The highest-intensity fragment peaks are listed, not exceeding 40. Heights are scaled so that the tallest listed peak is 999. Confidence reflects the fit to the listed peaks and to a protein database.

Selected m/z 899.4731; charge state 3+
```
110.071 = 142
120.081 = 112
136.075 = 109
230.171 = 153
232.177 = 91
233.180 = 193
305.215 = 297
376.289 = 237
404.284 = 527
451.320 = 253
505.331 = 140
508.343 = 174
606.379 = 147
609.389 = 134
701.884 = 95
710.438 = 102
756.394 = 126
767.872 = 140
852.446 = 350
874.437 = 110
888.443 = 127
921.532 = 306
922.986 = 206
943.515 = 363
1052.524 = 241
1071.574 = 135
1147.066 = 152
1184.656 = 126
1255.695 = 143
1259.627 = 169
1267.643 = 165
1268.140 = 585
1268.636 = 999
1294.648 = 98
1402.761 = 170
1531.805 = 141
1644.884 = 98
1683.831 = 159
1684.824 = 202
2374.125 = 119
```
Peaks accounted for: none made
First choice: no confident match

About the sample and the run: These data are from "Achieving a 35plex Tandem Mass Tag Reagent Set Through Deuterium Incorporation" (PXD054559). Taxon: Homo sapiens. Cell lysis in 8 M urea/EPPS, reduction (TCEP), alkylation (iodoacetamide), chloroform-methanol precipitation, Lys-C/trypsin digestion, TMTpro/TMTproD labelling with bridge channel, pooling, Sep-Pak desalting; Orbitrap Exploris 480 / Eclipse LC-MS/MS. Sample details: material: cells. The digest was prepared with trypsin. The experiment used HCD for fragmentation.